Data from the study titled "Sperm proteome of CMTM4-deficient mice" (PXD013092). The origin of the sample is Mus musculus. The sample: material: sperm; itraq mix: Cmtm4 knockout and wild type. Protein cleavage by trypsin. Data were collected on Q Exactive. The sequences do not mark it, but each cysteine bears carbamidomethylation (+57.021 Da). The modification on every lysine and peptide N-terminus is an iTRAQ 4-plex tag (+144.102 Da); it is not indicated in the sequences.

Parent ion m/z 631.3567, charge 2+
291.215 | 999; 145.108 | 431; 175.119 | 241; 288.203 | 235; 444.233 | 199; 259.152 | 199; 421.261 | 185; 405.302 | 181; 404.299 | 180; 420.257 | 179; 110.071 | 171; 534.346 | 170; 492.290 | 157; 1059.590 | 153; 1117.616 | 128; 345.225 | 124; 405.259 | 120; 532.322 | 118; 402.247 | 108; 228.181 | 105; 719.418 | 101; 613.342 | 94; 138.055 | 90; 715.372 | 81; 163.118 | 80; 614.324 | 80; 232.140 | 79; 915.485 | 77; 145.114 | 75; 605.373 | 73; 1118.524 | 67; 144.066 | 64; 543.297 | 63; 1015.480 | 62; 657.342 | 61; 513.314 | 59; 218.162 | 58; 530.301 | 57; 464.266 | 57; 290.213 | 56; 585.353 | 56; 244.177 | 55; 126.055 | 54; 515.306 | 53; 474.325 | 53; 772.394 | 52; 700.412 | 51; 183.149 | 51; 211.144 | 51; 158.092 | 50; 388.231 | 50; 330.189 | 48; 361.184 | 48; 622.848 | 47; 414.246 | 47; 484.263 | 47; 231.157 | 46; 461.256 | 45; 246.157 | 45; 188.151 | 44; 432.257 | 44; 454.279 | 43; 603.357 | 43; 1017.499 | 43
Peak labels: y1 (291.215), y2 (405.259), y3 (492.290), y4 (605.373), y5 (719.418), b1 (259.152), b2 (330.189), b3 (444.233), b4 (543.297), b5 (657.342), y2-NH3 (388.231), a1 (231.157), a4 (515.306), precursor-NH3^2 (622.848), intact tag (145.108)
Assignment: NANVNLSNK [0.99]
Molecular formula: C47[13C]6H92N16[15N]2O17; Mass error: -3.3 ppm; Explained intensity: 38%; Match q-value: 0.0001; Source protein: Ankyrin-3 (Ank3, G5E8K5); Observed mass: 1260.699 Da; Order not shown by the fragments: none